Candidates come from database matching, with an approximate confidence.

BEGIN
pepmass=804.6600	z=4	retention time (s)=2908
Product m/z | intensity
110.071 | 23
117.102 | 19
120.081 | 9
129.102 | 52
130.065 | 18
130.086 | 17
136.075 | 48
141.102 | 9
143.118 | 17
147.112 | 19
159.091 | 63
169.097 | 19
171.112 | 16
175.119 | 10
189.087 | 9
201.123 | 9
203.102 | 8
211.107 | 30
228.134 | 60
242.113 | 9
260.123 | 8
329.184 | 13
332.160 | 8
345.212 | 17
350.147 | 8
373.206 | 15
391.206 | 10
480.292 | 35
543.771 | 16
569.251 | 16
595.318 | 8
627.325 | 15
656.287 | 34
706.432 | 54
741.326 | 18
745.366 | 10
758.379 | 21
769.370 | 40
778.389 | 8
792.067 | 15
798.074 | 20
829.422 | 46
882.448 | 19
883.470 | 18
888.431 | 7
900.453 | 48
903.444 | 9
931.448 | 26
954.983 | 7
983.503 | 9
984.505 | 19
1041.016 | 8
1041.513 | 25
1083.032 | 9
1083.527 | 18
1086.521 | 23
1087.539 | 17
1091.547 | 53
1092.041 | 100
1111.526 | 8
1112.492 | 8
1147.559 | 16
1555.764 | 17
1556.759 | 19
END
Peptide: [+42.0106]-LAVHTDKVQTLQFHPFEAQTLISGSYDK 90%
Molecular formula: C146H223N37O45
Bonds covered: 9 of 27
Source protein: Periodic tryptophan protein 1 homolog (PWP1, Q13610)
Protein positions: 295-322
Measured neutral mass: 3214.611 Da
Assigned peaks:
immonium H: 110.07
immonium F: 120.08
y1-H2O: 129.10
y1-NH3: 130.09
immonium Y: 136.08
y1: 147.11
internal VQT: 329.18
y5: 569.25
y6: 656.29
y7: 769.37
y14++: 778.39
y8: 882.45
y9: 983.50
y18++: 1041.02
y19-NH3++: 1083.03
y19-NH3++ M+1: 1083.53
y19++: 1091.55
y19++ M+1: 1092.04
y14: 1555.76
y14 M+1: 1556.76

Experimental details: Sample species: Homo sapiens. The fragments were produced by HCD.